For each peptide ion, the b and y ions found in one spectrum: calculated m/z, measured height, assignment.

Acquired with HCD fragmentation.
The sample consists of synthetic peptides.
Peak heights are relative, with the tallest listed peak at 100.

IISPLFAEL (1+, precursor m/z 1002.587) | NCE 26
227.175 / 1.7 <b2+>
261.145 / 2.1 <y2+>
314.207 / 4.9 <b3+>
411.260 / 8.0 <b4+>
479.250 / 7.7 <y4+>
524.344 / 14.9 <b5+>
592.334 / 1.6 <y5+>
671.413 / 35.8 <b6+>
689.387 / 100.0 <y6+>
742.450 / 31.8 <b7+>
776.419 / 42.8 <y7+>
871.492 / 27.1 <b8+>
889.503 / 1.1 <y8+>

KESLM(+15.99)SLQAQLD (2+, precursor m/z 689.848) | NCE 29
134.045 / 40.0 <y1+>
247.129 / 100.0 <y2+>
258.145 / 9.4 <b2+>
345.177 / 5.1 <b3+>
375.187 / 15.9 <y3+>
403.210 / 7.1 <b7++>
446.225 / 8.7 <y4+>
467.239 / 32.7 <b8++>
502.758 / 58.7 <b9++>
566.787 / 23.4 <b10++>
574.283 / 12.0 <y5+>
605.296 / 24.7 <b5+>
623.329 / 25.3 <b11++>
692.328 / 19.3 <b6+>
805.412 / 51.1 <b7+>
933.471 / 73.2 <b8+>
1004.508 / 48.4 <b9+>
1132.567 / 88.0 <b10+>

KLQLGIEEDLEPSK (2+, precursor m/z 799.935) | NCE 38
147.113 / 20.2 <y1+>
234.145 / 32.6 <y2+>
242.186 / 7.4 <b2+>
331.198 / 100.0 <y3+>
370.245 / 10.4 <b3+>
460.240 / 6.4 <y4+>
483.329 / 7.2 <b4+>
540.350 / 4.6 <b5+>
573.324 / 8.4 <y5+>
653.434 / 6.1 <b6+>
688.351 / 5.3 <y6+>
782.477 / 3.6 <b7+>
817.394 / 4.4 <y7+>
911.520 / 1.2 <b8+>
946.436 / 6.9 <y8+>
1026.547 / 10.9 <b9+>
1059.520 / 0.7 <y9+>
1116.542 / 8.8 <y10+>
1139.631 / 2.8 <b10+>
1229.626 / 5.4 <y11+>
1268.673 / 3.6 <b11+>
1357.685 / 0.7 <y12+>
1470.769 / 0.6 <y13+>